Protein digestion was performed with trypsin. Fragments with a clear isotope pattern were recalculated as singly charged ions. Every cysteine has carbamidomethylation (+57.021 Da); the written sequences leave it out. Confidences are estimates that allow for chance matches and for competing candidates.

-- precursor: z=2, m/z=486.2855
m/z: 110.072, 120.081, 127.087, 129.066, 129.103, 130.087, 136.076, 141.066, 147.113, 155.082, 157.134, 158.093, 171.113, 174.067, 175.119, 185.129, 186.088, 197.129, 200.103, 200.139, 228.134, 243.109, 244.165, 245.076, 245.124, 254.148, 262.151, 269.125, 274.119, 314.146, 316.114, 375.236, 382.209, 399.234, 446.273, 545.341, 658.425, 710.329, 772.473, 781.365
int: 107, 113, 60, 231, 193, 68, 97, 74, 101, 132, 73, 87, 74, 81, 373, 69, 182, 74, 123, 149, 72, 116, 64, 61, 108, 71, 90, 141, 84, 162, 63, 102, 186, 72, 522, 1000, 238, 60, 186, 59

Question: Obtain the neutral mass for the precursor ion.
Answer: 970.556 Da, i.e. (m/z − 1.00728) × 2.

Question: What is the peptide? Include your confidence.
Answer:
1. AGANIVALSR, 99%

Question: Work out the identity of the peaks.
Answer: 129.066 = b2; 157.134 = int(AL-CO); 158.093 = y1-NH3; 171.113 = int(VA); 175.119 = y1; 185.129 = int(AL); 186.088 = int(AN); 200.103 = b3; 200.139 = int(NI-CO); 228.134 = int(NI); 243.109 = int(GAN); 245.124 = y2-NH3; 262.151 = y2; 314.146 = b4; 375.236 = y3; 446.273 = y4; 545.341 = y5; 658.425 = y6; 772.473 = y7

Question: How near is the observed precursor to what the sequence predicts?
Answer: +0.5 ppm, based on a calculated m/z of 486.2853.